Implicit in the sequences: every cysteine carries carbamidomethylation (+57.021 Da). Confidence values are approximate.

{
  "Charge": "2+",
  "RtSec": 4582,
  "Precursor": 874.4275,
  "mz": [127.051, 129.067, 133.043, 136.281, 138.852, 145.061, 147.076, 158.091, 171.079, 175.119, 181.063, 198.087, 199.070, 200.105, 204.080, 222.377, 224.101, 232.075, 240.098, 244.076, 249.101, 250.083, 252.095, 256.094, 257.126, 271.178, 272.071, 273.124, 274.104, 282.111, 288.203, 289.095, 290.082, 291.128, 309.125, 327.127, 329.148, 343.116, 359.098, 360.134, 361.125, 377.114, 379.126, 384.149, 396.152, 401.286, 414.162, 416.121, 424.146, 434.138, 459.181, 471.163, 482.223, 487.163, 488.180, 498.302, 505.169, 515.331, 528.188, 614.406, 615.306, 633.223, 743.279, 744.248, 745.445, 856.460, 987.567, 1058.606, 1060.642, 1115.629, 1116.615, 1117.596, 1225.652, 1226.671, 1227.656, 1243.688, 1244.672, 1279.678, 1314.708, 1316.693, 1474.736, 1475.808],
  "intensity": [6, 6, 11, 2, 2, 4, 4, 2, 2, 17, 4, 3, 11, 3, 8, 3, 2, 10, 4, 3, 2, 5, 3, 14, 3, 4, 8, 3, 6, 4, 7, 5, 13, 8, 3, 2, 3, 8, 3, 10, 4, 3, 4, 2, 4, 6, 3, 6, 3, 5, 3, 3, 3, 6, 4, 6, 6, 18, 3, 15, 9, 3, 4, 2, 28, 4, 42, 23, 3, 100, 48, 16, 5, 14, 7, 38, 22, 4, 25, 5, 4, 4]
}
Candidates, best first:
1. GSECAQGAIEMVNLIR | 99%
Molecular formula: C71H122N22O25S2; Theoretical neutral mass: 1746.8393 Da; Matched intensity: 67%; Bonds covered: 13 of 15; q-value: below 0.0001; Species: Streptococcus pneumoniae; Order not fixed by the main ion series: G1-S2, I9-E10
Labelled peaks:
mz,ion
127.051,b2-18
129.067,int GA
133.043,C(cam) immonium
145.061,b2
158.091,y1-17
175.119,y1
200.105,int AQ
204.080,int CA-28
232.075,int CA
256.094,b3-18
257.126,int AQG
271.178,y2-17
272.071,int EC-18
274.104,b3
288.203,y2
290.082,int EC
360.134,int CAQ
377.114,int SEC
401.286,y3
416.121,b4-18
434.138,b4
487.163,b5-18
498.302,y4-17
505.169,b5
515.331,y4
614.406,y5
633.223,b6
743.279,b8-18
744.248,b8-17
745.445,y6
856.460,y7-18
987.567,y8
1058.606,y9
1115.629,y10
1225.652,y11-18
1226.671,y11-17
1243.688,y11
1314.708,y12
1474.736,y13

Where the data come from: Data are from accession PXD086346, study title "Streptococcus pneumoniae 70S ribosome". The sample was prepared from Streptococcus pneumoniae TIGR4. Purified 70S ribosomes were lysed in LDS buffer with nuclease. 20 µg of protein was run partway into a 10% Bis-Tris gel and Coomassie stained. Each lane was cut into three slices and digested with trypsin. LC-MS/MS on a Q Exactive HF. The sample: strain: TIGR4; material: purified 70S ribosome; extract: in-gel trypsin digest, three gel slices. Protein cleavage by trypsin. The peptides were measured on Q Exactive HF.